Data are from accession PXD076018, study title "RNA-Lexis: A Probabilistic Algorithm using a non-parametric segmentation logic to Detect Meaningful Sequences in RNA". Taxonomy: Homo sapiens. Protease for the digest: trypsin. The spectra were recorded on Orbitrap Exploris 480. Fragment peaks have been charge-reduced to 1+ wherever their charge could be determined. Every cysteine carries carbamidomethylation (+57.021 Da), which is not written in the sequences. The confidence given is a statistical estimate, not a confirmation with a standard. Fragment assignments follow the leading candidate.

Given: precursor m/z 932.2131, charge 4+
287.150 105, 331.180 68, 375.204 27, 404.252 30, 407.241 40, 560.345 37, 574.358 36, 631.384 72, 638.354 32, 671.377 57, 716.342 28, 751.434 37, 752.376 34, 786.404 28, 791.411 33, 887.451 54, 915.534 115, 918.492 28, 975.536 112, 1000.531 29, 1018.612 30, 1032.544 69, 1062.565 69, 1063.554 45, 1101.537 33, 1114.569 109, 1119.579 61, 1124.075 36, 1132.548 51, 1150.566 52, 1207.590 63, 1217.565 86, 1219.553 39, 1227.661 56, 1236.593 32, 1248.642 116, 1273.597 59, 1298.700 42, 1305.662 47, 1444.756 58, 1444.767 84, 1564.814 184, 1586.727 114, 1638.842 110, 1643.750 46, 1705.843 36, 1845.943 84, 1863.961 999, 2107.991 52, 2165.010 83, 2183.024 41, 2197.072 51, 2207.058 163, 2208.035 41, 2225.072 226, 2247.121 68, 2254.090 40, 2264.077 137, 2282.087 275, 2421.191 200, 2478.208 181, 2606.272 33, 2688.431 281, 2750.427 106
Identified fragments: nothing assigned
Assignment: unknown
Measured neutral mass: 3724.823 Da